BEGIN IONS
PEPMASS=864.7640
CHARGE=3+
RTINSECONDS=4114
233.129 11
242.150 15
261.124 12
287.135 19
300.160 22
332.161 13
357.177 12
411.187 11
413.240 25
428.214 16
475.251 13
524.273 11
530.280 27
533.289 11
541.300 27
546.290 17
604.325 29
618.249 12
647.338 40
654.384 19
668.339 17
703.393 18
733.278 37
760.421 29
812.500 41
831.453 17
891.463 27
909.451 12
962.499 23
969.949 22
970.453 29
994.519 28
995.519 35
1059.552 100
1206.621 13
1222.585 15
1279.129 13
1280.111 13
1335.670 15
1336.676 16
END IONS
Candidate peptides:
* LQDALLPYAGNDDFPAMLTAEQAK (0.99)
Elemental formula: C115H178N28O38S
Cleavages seen: 13 of 23
Species: Photorhabdus laumondii
Neutral mass: 2591.270 Da
Order taken from the database: L1-Q2, P7-D13, E21-K24
Peak assignments: {"y_4": 475.25, "y_5": 546.29, "y_6": 647.34, "y_7": 760.42, "y_8": 891.46, "y_9": 962.50, "y_10": 1059.55, "y_10 2+": 530.28, "y_11": 1206.62, "y_18 2+": 969.95, "b_2": 242.15, "b_3": 357.18, "b_4": 428.21, "b_5": 541.30, "b_6": 654.38, "b_4-NH3": 411.19, "b_5-NH3": 524.27, "internal PY-CO": 233.13, "internal PY": 261.12, "internal DAL": 300.16, "internal PYA": 332.16, "internal DALL": 413.24, "internal PYAGND": 618.25, "y_18 2+ 13C": 970.45}

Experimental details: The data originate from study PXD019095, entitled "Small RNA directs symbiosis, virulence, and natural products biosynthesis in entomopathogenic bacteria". The sample derives from Photorhabdus laumondii. The proteins underwent trypsin digestion. Acquisition was done on Q Exactive.